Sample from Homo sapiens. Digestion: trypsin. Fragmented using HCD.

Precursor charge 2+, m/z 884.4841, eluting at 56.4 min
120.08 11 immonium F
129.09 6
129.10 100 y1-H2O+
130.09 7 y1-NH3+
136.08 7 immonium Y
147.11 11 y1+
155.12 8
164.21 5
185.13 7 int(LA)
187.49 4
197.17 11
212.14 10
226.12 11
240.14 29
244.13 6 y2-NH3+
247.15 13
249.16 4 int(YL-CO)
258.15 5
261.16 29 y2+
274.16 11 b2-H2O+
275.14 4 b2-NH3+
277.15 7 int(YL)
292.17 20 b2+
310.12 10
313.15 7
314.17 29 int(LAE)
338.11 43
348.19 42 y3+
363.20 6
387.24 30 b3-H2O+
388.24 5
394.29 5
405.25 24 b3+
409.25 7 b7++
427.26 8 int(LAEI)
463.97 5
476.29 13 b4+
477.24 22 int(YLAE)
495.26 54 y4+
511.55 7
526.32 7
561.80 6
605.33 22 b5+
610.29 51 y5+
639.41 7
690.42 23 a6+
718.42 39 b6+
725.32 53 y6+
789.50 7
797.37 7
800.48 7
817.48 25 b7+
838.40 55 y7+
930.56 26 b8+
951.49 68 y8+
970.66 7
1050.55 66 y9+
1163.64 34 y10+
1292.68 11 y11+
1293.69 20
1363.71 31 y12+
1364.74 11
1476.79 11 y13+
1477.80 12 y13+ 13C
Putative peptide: KYLAEIVLIDDFSNK, 0.99
Mods: none
Formula: C82H130N18O25
Monoisotopic mass: 1766.9455 Da
Protein's organism: Homo sapiens
Measured neutral mass: 1766.954 Da
Residues whose order the peaks leave open: K1-Y2